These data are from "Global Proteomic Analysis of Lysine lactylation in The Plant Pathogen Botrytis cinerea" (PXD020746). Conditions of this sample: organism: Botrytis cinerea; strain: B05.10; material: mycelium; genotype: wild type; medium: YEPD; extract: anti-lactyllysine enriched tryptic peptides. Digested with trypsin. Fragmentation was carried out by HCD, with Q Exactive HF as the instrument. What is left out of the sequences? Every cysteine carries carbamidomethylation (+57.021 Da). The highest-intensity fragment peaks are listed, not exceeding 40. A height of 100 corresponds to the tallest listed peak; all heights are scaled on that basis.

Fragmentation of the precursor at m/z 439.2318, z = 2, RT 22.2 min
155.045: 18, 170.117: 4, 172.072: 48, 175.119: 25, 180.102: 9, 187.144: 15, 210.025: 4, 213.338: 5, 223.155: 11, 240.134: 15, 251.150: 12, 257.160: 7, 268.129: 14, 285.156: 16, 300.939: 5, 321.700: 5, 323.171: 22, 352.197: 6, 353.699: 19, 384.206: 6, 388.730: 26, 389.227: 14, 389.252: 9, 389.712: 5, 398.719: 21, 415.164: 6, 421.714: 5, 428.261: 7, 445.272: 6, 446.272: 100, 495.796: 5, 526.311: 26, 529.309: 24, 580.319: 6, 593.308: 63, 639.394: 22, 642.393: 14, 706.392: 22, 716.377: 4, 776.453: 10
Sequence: GNLM[+15.9949]GK[+86.0368]R
Certainty: very likely, 90%
Mods: oxidation on M4 and hydroxyisobutyrylation on K6
Formula: C35H64N12O12S
Monoisotopic mass: 876.4487 Da
Mass error: +0.4 ppm
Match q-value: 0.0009
Measured neutral mass: 876.449 Da
Residues whose order the peaks leave open: G1-N2
Matched peaks: {"446.272": "y3", "593.308": "y4", "172.072": "b2", "175.119": "y1", "529.309": "y4-CH4SO", "706.392": "y5", "353.699": "y5²⁺", "155.045": "b2-NH3", "285.156": "b3", "268.129": "b3-NH3", "642.393": "y5-CH4SO", "389.252": "y2", "257.160": "a3", "428.261": "y3-H2O", "415.164": "b4-NH3", "321.700": "y5-CH4SO²⁺"}